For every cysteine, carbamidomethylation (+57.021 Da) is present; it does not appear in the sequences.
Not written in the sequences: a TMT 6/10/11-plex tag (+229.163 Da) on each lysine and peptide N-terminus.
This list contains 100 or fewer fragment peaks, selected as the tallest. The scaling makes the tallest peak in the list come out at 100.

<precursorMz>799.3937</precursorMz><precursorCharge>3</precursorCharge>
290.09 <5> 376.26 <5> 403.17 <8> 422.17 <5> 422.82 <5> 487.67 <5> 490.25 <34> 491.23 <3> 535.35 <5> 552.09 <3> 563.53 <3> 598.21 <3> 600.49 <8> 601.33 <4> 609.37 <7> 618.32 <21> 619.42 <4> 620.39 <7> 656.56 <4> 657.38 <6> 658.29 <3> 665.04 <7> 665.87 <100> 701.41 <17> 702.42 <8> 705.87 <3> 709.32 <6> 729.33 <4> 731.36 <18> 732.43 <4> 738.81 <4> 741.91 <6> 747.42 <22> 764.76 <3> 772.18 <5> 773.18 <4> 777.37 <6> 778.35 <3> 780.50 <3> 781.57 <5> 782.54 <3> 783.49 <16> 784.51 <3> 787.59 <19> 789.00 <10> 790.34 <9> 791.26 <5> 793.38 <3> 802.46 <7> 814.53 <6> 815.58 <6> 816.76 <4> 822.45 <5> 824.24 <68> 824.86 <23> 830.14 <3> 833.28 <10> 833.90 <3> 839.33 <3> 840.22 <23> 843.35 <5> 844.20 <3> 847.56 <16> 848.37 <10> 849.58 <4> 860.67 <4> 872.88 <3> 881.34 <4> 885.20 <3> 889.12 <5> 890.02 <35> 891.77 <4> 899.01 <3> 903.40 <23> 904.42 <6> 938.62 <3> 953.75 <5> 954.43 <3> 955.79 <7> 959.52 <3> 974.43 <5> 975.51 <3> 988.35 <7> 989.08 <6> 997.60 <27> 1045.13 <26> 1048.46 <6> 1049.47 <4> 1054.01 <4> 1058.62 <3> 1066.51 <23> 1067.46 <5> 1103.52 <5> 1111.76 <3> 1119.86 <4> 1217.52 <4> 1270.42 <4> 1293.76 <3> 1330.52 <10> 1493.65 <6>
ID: EGQNANMENLYTALQSIDR [0.99]
Mods: only the fixed ones
Formula: C97[13C]4H163N28[15N]O36S
Bond coverage: 13 of 18
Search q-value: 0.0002
Precursor neutral mass: 2395.159 Da
Matched peaks: 290.09 y2; 403.17 y3; 490.25 y4; 618.32 y5; 731.36 y6; 802.46 y7; 903.40 y8; 1066.51 y9; 1293.76 y11; 777.37 y13++; 729.33 b5; 843.35 b6; 974.43 b7; 1103.52 b8; 1217.52 b9; 1330.52 b10; 665.87 b10++; 1493.65 b11; 747.42 b11++; 833.28 b13++; 890.02 b14++; 997.60 b16++; 1054.01 b17++; 789.00 b12-H2O++; 824.24 b13-H2O++; 1045.13 b17-H2O++; 701.41 a5; 491.23 y4 13C; 619.42 y5 13C; 732.43 y6 13C; 844.20 b6 13C; 904.42 y8 13C; 975.51 b7 13C; 1067.46 y9 13C

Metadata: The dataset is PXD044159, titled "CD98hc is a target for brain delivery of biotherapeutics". The sample material stems from Homo sapiens. The sample was digested using trypsin. The instrument in this experiment was Orbitrap Fusion; ions were fragmented by CID. Fragment m/z values are accurate only to about 0.5.